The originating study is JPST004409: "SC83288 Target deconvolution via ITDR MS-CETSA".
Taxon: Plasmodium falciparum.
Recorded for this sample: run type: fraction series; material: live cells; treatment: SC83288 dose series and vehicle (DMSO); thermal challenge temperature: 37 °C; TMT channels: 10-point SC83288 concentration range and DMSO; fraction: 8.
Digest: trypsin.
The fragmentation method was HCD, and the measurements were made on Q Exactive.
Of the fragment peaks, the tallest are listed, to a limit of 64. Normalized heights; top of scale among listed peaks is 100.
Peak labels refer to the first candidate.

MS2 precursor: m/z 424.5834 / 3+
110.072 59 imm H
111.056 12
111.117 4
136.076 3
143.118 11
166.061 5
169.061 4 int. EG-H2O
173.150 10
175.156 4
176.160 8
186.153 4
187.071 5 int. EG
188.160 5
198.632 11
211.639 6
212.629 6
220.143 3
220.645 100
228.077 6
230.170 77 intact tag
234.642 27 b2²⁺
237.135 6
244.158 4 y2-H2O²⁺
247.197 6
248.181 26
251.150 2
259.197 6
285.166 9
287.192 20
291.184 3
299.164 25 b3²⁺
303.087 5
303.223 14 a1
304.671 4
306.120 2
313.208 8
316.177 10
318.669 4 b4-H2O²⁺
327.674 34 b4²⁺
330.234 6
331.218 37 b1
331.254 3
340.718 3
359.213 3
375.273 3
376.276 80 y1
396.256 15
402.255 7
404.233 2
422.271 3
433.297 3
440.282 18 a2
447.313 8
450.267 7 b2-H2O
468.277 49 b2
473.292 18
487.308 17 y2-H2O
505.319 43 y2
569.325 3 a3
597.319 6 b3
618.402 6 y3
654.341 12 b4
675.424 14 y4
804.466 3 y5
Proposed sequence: (tmt)-THEGLEK(tmt)
Confidence: confident, 99%
Modified residues: a TMT 6/10/11-plex tag on the N-terminus and a TMT 6/10/11-plex tag on K7 | Theoretical neutral mass: 1270.7287 Da | Precursor error: -0.3 ppm | Cleavages seen: 6 of 6 | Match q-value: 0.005 | Source protein: Vitamin D-binding protein (GC, Q3MHN5) | Taxon: Bos taurus | Order not fixed by the main ion series: none